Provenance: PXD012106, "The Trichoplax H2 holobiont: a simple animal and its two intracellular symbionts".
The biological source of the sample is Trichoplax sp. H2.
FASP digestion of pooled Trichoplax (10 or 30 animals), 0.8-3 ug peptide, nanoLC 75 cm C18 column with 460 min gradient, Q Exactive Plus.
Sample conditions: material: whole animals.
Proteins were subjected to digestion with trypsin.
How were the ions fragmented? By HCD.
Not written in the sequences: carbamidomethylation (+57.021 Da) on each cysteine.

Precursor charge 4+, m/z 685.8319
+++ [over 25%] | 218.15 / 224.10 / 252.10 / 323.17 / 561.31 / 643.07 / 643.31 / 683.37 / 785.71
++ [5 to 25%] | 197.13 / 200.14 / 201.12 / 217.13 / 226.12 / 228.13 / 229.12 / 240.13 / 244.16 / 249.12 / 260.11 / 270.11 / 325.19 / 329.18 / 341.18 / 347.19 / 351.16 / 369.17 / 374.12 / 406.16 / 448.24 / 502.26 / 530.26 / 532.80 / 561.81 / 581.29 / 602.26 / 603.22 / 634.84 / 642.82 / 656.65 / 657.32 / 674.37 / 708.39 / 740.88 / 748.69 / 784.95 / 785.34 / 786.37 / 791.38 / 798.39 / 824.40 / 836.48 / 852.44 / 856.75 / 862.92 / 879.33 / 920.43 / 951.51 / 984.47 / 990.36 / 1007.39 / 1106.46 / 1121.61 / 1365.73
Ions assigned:
y12++	683.37
y2+	218.15
b3-H2O+	252.10
y22++++ isotope	643.07
y5+	561.31
y22++++ 2nd isotope	643.31
y22++++	642.82
b3+	270.11
y6+	708.39
y19+++	748.69
internal-PVQ	325.19
a4+	341.18
y10+	1121.61
y20+++	791.38
y4+	448.24
y14++	798.39
internal-PV	197.13
y13++	740.88
y8+	951.51
y16++	920.43
y21+++	824.40
y2-NH3+	201.12
b4-H2O+	351.16
y11++	634.84
y2-H2O+	200.14
y3+	347.19
b4+	369.17
y7+	836.48
y22+++	856.75
y3-H2O+	329.18
internal-PFGLD	530.26
y17+++	656.65
y17++	984.47
internal-LD	229.12
internal-VQ	228.13
y15++	862.92
y12+	1365.73
y12-H2O++	674.37
y9++	532.80
Peptide matches:
1. DGPVQFEKDEDDPFGLDKFLTEAK (prob. 0.99)
PTMs: none
Monoisotopic mass: 2739.2916 Da
Mass error: +2.5 ppm
Matched intensity: 69%
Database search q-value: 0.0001
Neutral mass: 2739.298 Da